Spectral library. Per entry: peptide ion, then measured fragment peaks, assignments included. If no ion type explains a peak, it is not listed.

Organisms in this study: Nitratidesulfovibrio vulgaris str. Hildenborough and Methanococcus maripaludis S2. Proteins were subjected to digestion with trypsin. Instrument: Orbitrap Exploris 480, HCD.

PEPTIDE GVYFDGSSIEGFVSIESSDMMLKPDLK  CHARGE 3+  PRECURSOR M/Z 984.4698
120.08|32.06 = Imm-F
129.10|50.86 = a(2)
136.08|100.00 = Imm-Y
147.11|20.94 = y(1)
173.13|13.99 = internal-SI-CO
201.12|14.28 = internal-SI
260.20|17.68 = y(2)
320.16|29.97 = b(3)
330.17|11.07 = internal-SIE
426.17|16.49 = internal-YFD
472.28|36.05 = y(4)
600.38|15.03 = y(5)
948.98|12.74 = y(17)++
975.53|12.62 = y(8)
1013.50|17.13 = y(18)++
1185.59|16.26 = y(22)++
1243.10|14.74 = y(23)++
1264.64|16.49 = y(11)
1393.68|19.67 = y(12)
1394.65|12.19 = b(26)-NH3++
1593.78|16.12 = y(14)
Conf.: 90%

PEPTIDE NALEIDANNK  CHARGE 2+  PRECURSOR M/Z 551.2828
129.10|42.52 = y(1)-H2O
158.09|81.90 = a(2)
186.09|70.86 = b(2)
261.16|8.47 = y(2)
282.15|10.16 = b(3)-NH3
299.17|46.43 = b(3)
375.20|14.63 = y(3)
428.22|9.89 = b(4)
446.24|26.30 = y(4)
561.26|49.32 = y(5)
674.35|76.59 = y(6)
785.38|18.36 = y(7)-H2O
786.37|9.52 = y(7)-NH3
803.39|100.00 = y(7)
916.48|70.69 = y(8)
Conf.: 99%

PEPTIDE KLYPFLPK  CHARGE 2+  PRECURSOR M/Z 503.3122
101.11|10.00 = a(1)
120.08|14.70 = Imm-F
129.10|100.00 = y(1)-H2O
130.09|6.38 = y(1)-NH3
136.08|8.42 = Imm-Y
147.11|20.31 = y(1)
224.18|6.10 = b(2)-H2O
225.16|8.60 = b(2)-NH3
226.16|14.57 = y(2)-H2O
242.19|7.96 = b(2)
244.17|84.18 = y(2)
245.13|16.61 = internal-PF
358.21|30.24 = internal-PFL
387.24|9.91 = b(3)-H2O
405.25|13.24 = b(3)
408.19|13.54 = internal-YPF
494.80|14.19 = prec-NH3++
521.28|20.84 = internal-LYPF
601.37|44.56 = y(5)
649.38|10.70 = b(5)
734.46|10.01 = a(6)
762.46|28.98 = b(6)
764.44|56.81 = y(6)
877.52|31.61 = y(7)
Conf.: 99%

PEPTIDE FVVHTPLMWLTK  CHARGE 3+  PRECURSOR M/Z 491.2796
104.05|11.32 = Imm-M
110.07|15.05 = Imm-H
120.08|100.00 = Imm-F
129.10|11.19 = y(1)-H2O
130.09|4.84 = y(1)-NH3
147.11|9.16 = y(1)
159.09|12.28 = Imm-W
219.15|43.43 = a(2)
237.14|23.06 = internal-VH
239.11|10.81 = internal-HT
247.14|10.49 = b(2)
248.16|19.15 = y(2)
318.13|6.32 = internal-MW
336.21|5.87 = internal-VVH
338.18|13.68 = internal-VHT
361.25|13.18 = y(3)
444.76|6.73 = y(7)++
483.27|6.71 = b(4)
547.33|20.65 = y(4)
554.81|21.19 = y(9)-H2O++
563.81|8.67 = y(9)++
584.32|13.78 = b(5)
604.34|21.11 = y(10)-H2O++
613.35|4.89 = y(10)++
653.88|7.86 = y(11)-H2O++
662.88|5.21 = y(11)++
678.37|21.17 = y(5)
791.45|7.67 = y(6)
794.46|8.04 = b(7)
888.51|35.33 = y(7)
989.55|17.68 = y(8)
Conf.: 99%